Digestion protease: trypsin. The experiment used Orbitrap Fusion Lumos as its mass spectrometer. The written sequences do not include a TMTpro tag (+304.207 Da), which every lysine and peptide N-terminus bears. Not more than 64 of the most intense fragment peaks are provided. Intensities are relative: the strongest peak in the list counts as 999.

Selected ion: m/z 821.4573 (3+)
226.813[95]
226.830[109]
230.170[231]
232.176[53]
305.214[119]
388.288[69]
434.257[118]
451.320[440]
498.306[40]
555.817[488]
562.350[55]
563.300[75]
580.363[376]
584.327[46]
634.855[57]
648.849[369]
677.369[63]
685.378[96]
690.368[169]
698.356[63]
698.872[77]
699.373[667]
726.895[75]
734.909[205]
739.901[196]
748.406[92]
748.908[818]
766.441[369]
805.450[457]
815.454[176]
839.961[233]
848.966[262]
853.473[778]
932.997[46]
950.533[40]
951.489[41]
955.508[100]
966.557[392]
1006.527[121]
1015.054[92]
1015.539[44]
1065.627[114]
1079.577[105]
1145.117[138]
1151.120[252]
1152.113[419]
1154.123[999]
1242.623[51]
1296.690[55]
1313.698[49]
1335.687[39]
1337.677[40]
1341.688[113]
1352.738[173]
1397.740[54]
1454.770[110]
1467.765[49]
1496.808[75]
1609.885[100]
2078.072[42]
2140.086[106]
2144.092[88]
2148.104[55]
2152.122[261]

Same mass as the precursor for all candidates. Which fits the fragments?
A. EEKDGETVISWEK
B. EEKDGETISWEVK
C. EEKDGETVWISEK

Option A. For the b and y ions, the match counts are 25 for A, 16 for B and 20 for C.

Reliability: 0.99
Identified fragments: 305.214 [tag ion] | 434.257 [b1] | 451.320 [y1] | 498.306 [b3++] | 555.817 [b4++] | 562.350 [y2-H2O] | 563.300 [b2] | 580.363 [y2] | 584.327 [b5++] | 648.849 [b6++] | 690.368 [b7-H2O++] | 699.373 [b7++] | 739.901 [b8-H2O++] | 748.908 [b8++] | 766.441 [y3] | 805.450 [b9++] | 815.454 [precursor-H2O+++] | 839.961 [b10-H2O++] | 848.966 [b10++] | 853.473 [y4] | 932.997 [b11-H2O++] | 950.533 [y11++] | 966.557 [y5] | 1006.527 [b12++] | 1015.054 [y12++] | 1065.627 [y6] | 1296.690 [b6] | 1352.738 [y9] | 1397.740 [b7] | 1467.765 [y10] | 1496.808 [b8] | 1609.885 [b9]